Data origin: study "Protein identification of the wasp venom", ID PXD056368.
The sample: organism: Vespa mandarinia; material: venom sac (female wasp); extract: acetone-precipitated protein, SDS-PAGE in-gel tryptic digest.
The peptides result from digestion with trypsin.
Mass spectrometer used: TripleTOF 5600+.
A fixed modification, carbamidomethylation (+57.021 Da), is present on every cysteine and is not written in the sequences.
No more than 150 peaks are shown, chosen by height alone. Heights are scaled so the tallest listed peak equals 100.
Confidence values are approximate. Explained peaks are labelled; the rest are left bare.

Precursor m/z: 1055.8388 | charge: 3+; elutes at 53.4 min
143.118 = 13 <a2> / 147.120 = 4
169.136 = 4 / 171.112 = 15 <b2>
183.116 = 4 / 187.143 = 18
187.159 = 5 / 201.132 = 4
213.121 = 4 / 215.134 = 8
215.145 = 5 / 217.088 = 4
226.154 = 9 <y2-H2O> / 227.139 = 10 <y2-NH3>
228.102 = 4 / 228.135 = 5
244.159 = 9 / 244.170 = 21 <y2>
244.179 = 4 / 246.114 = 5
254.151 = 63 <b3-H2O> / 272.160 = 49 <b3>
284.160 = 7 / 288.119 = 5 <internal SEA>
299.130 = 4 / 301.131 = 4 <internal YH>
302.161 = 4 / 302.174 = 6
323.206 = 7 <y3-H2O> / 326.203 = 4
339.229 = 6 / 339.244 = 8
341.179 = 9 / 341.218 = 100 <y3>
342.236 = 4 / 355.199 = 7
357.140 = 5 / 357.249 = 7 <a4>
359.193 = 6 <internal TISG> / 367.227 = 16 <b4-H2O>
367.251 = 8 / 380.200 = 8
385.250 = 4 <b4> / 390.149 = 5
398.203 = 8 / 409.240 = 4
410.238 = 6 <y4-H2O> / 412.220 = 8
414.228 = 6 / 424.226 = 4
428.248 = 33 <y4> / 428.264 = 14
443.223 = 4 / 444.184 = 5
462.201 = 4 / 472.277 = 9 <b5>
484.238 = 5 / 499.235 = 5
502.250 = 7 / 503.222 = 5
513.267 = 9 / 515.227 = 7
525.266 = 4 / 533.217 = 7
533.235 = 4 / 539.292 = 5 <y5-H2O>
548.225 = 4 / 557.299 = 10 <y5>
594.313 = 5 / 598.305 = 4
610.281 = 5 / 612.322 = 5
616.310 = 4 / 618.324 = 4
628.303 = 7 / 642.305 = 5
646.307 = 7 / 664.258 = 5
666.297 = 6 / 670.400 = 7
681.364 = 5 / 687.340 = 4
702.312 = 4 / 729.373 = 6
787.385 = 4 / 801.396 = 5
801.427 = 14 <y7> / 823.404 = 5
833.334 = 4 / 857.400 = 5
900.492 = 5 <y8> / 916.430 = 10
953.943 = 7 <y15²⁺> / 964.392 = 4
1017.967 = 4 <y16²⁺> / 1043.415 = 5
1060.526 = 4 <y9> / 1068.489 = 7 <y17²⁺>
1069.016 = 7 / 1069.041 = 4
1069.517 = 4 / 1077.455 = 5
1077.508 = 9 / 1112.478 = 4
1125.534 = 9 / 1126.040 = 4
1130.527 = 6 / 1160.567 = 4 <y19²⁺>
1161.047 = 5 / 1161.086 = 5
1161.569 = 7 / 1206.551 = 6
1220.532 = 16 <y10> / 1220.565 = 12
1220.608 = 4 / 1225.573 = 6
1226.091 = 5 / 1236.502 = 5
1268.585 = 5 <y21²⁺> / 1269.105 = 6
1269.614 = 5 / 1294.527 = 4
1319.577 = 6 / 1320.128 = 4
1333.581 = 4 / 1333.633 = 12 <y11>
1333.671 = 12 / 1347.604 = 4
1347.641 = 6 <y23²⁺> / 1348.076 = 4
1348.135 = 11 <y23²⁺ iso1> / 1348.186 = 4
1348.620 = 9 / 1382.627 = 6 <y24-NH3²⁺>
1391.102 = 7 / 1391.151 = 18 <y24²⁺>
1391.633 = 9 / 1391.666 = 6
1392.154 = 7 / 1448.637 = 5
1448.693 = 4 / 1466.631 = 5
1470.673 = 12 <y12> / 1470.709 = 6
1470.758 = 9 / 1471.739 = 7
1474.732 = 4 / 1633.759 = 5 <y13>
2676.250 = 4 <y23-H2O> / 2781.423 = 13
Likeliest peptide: AVTISGTSEAITQCIYHICCVMLESPPK, 99%
Molecular formula: C135H221N35O44S4
Error: -2.2 ppm
Intensity explained: 45%
Backbone bonds with an ion: 20 of 27
Precursor neutral mass: 3164.495 Da